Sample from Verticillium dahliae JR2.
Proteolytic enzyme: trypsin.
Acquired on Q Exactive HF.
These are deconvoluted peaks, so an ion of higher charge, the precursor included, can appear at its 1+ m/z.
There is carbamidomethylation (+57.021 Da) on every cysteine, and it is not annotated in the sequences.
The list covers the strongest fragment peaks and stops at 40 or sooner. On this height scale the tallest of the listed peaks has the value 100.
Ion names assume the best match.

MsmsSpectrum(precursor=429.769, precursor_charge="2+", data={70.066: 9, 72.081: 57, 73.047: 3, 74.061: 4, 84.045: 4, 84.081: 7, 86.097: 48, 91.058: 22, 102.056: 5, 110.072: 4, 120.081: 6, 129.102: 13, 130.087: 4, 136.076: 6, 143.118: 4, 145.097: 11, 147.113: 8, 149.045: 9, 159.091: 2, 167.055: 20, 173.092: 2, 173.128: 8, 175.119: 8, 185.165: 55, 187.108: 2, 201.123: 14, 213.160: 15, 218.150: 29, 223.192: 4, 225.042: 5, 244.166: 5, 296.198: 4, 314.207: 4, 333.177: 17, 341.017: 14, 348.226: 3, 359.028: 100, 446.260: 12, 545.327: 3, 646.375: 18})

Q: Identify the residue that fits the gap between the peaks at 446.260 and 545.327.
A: Delta = 99.067; match: valine (V) (residue mass 99.068).

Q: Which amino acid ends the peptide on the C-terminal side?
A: K, lysine.

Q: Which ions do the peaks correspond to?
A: 147.113 y1+ +K, 218.150 y2+ +A, 333.177 y3+ +N[Deamidated], 446.260 y4+ +I, 545.327 y5+ +V, 646.375 y6+ +T, 213.160 b2+ +VL, 314.207 b3+ +T, 129.102 y1-H2O+, 130.087 y1-NH3+, 201.123 y2-NH3+, 296.198 b3-H2O+, 185.165 a2+, 72.081 imm V, 74.061 imm T, 84.081 imm K-NH3, 86.097 imm L/I

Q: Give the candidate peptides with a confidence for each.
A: VLTVIN[Deamidated]AK
How sure: firm
Alternative assignments: none

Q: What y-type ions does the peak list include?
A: y1, y2, y3, y4, y5 and y6.

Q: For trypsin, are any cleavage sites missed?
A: Zero.